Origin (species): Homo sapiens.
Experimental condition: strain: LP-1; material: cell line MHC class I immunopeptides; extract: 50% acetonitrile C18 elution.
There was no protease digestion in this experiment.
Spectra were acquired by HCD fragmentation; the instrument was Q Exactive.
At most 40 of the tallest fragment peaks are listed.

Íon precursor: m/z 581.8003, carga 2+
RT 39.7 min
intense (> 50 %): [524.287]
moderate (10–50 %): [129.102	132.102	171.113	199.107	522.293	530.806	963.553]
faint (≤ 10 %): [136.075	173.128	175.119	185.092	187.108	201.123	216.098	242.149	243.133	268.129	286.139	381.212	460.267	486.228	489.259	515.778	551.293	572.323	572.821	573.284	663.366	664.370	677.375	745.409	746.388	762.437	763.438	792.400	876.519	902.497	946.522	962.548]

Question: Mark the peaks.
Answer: 175.119: y1 | 187.108: a2 | 486.228: b4 | 515.778: y8-NH3++ | 524.287: y8++ | 573.284: p-NH3++ | 677.375: y5 | 746.388: b6 | 792.400: y6

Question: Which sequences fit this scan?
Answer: DVRDFINQR, 0.99
Looks chimeric with: TPSLVKSTSQL (2+), giving 132.102: y1 | 199.107: b2 | 286.139: b3 | 663.366: y6 | 762.437: y7 | 962.548: y9